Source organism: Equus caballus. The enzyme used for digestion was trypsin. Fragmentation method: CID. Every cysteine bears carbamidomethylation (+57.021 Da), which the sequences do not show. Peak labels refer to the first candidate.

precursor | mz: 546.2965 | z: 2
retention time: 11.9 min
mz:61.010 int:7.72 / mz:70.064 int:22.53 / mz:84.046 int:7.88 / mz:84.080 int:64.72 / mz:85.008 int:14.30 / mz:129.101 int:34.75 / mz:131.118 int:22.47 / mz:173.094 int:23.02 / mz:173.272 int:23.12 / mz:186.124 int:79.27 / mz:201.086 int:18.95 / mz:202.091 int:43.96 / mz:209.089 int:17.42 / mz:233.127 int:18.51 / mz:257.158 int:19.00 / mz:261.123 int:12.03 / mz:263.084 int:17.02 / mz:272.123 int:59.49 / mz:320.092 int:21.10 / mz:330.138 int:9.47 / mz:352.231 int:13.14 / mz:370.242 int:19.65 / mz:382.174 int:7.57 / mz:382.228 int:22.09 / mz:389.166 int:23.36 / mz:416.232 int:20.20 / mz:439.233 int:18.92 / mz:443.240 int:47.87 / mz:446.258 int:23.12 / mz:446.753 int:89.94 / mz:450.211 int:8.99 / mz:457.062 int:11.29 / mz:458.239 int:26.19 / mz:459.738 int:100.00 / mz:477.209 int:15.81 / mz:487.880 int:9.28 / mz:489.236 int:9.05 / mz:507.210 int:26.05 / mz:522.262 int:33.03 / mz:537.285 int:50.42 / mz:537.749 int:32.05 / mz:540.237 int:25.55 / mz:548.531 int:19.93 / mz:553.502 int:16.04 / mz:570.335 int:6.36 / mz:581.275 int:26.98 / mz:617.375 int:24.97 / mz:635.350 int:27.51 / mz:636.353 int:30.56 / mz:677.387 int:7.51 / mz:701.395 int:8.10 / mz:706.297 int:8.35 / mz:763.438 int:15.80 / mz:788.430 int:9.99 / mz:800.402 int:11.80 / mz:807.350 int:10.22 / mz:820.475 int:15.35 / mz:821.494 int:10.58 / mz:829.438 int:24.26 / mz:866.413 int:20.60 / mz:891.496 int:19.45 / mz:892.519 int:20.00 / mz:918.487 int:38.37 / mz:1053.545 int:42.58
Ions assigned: y4+ (522.262); y5+ +I (635.350); y6+ +K (763.438); y6++ (382.228); y7+ +G (820.475); y8+ +A (891.496); y8++ (446.258); b2+ +AE (201.086); b3+ +A (272.123); b6+ +GKI (570.335); b5-H2O+ (439.233); a2+ (173.094); prec-H2O++ (537.285); int. AGK (257.158); int. AGKI (370.242); imm. E-H2O (84.046); imm. K-NH3 (84.080)
Peptide: AEAGKIEAFR
Match confidence: secure, 98%
Not ruled out: none close
Modified residues: none; Molecular formula: C48H78N14O15; Backbone bonds with an ion: 5 of 9; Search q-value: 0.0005; Measured neutral mass: 1090.578 Da; Order not fixed by the main ion series: A1-E2, E7-R10